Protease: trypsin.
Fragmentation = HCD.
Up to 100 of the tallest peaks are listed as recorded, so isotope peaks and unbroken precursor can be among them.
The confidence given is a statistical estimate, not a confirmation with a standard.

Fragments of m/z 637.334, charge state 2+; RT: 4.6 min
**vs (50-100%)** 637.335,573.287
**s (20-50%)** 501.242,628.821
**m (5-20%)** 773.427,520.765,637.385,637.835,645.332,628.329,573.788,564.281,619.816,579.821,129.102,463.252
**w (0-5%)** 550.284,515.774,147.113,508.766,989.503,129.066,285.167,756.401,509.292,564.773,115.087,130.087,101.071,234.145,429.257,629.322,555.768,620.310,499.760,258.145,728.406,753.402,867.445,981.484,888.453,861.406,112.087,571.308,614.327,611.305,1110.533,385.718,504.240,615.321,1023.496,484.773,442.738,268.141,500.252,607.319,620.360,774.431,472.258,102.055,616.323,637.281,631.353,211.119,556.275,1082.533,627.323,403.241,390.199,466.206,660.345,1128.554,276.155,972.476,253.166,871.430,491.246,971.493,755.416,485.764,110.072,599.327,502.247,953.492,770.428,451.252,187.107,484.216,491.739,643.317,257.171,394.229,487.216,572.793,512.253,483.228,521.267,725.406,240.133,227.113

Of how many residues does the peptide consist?
Residues: 11.

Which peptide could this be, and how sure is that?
{"GARTDLRNNEK": "very strong"}

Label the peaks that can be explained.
[(101.071, "a2"), (102.055, "imm(E)"), (112.087, "imm(R-NH3)"), (129.066, "b2"), (129.102, "y1-H2O"), (130.087, "y1-NH3"), (147.113, "y1"), (257.171, "a3"), (258.145, "y2-H2O"), (268.141, "b3-NH3"), (276.155, "y2"), (285.167, "b3"), (385.718, "b7++"), (390.199, "y3"), (442.738, "b8++"), (483.228, "b5-H2O"), (484.216, "b5-NH3"), (487.216, "y4-NH3"), (491.246, "b9-NH3++"), (499.760, "b9++"), (501.242, "b5"), (502.247, "b5 13C"), (504.240, "y4"), (555.768, "b10-NH3++"), (556.275, "b10-NH3++ 13C"), (564.281, "b10++"), (614.327, "b6"), (628.329, "p-H2O++"), (628.821, "p-NH3++"), (629.322, "p-NH3++ 13C"), (637.335, "p++"), (637.835, "p++ 13C"), (643.317, "y5-NH3"), (660.345, "y5"), (753.402, "b7-NH3"), (755.416, "y6-H2O"), (756.401, "y6-NH3"), (770.428, "b7"), (773.427, "y6"), (774.431, "y6 13C"), (867.445, "b8-NH3"), (871.430, "y7-NH3"), (888.453, "y7"), (971.493, "y8-H2O"), (972.476, "y8-NH3"), (981.484, "b9-NH3"), (989.503, "y8"), (1110.533, "b10-NH3")]

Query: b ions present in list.
b2, b3, b5, b6, b7, b8, b9 and b10.

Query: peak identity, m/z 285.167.
m/z 285.167 corresponds to b3, i.e. the first 3 residues (GAR), charge 1+.